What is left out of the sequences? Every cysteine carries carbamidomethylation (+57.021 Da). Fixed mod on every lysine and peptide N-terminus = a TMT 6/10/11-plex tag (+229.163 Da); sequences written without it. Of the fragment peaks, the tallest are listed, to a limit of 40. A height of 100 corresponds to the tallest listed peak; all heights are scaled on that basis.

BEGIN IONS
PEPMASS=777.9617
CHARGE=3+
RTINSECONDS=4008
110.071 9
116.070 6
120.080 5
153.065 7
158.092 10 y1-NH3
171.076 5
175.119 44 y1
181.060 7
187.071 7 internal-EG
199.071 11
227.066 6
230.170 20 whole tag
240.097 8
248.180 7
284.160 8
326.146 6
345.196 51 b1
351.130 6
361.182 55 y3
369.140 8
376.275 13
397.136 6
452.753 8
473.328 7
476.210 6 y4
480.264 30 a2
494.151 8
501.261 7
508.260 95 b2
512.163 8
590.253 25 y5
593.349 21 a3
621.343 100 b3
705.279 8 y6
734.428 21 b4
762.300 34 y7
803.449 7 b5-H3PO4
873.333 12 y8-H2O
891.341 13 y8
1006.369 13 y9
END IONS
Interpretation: DYLLS[Phospho]ES[Phospho]EDEGDNDGER - very strong, 99%
Chemical formula: C85[13C]4H137N22[15N]O46P2; Bonds covered: 12 of 16; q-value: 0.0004; Protein's organism: Homo sapiens; Observed mass: 2330.863 Da

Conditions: The sample analysed here came from Homo sapiens. Experimental condition: material: biliary tract cancer cells; strain: KKU-100; time: 15 min; extract: Fe(III)-IMAC phosphopeptide enrichment. The protein sample was treated with trypsin for digestion. Mass spectrometer: Q Exactive.